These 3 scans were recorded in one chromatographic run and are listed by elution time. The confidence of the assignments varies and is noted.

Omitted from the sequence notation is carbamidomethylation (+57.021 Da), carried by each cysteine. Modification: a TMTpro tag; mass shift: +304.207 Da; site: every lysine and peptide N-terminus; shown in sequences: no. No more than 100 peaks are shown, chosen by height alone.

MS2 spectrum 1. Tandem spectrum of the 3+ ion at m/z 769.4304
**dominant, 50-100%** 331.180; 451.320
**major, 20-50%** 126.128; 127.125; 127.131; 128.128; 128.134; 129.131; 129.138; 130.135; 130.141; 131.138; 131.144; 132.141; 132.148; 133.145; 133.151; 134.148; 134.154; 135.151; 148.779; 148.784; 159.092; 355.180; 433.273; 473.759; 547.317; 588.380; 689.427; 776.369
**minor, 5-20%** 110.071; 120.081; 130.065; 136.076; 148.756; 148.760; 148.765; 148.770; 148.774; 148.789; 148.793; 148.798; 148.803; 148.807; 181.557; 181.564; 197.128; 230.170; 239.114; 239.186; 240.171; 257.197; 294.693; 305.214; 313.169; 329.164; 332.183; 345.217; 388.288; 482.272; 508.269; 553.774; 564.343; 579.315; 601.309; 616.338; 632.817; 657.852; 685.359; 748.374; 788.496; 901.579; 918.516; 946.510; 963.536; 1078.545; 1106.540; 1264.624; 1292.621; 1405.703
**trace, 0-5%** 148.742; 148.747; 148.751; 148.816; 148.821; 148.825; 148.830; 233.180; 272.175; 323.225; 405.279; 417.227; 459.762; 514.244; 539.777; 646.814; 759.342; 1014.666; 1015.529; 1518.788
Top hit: unknown

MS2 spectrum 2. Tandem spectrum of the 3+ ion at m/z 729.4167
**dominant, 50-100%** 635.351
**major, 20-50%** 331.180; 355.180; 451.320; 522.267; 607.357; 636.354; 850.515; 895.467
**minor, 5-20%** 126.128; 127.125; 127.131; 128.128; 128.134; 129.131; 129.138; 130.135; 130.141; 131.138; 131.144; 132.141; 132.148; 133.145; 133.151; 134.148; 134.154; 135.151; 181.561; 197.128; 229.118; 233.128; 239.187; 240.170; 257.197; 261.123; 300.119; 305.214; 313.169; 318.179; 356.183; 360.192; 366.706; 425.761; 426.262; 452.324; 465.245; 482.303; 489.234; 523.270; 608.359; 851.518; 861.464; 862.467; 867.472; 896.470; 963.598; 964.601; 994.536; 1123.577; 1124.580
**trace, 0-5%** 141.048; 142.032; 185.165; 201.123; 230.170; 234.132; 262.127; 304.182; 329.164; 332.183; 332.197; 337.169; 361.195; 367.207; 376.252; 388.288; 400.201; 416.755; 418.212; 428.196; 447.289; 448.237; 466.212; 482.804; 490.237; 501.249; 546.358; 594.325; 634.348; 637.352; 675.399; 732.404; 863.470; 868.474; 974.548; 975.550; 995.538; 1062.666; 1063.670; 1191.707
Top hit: no confident match

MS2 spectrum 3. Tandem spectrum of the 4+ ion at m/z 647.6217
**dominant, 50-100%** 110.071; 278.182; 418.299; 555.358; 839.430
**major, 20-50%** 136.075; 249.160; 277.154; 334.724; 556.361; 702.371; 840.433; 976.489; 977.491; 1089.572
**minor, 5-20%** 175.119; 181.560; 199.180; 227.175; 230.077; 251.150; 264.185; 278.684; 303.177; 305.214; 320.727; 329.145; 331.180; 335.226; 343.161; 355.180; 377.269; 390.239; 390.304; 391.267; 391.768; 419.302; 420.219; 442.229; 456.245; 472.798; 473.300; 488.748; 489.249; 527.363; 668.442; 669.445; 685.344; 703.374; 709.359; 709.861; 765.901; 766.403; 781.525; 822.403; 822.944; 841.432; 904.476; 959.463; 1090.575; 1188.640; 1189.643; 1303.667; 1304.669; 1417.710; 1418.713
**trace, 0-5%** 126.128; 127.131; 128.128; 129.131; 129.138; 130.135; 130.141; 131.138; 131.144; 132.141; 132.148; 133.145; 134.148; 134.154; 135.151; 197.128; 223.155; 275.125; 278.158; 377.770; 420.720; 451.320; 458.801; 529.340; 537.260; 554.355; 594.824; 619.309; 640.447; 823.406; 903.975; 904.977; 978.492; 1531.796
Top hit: LPSDSGDLEALEGKDK isolated at M+1 (0.35)
Annotated peaks:
126.128: tag reporter
127.131: tag reporter
128.128: tag reporter
129.131: tag reporter
129.138: tag reporter
130.135: tag reporter
130.141: tag reporter
131.138: tag reporter
131.144: tag reporter
132.141: tag reporter
132.148: tag reporter
133.145: tag reporter
134.148: tag reporter
134.154: tag reporter
135.151: tag reporter
305.214: cleaved tag
390.304: a1
418.299: b1
419.302: b1 M+1
451.320: y1
976.489: b7
977.491: b7 M+1
978.492: b7 M+2
1089.572: b8
1090.575: b8 M+1
1531.796: b12

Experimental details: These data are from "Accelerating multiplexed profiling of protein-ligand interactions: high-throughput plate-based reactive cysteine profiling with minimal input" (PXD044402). The sample derives from Homo sapiens. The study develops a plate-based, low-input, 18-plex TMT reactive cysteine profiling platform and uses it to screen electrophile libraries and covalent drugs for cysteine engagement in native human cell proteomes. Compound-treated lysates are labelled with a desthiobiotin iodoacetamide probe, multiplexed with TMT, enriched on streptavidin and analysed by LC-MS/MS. Sample conditions: strain: HEK293T; material: cell lysate; extract: DBIA-labelled cysteine peptides, streptavidin enrichment. Protein cleavage by trypsin. Setup: Orbitrap Eclipse, HCD.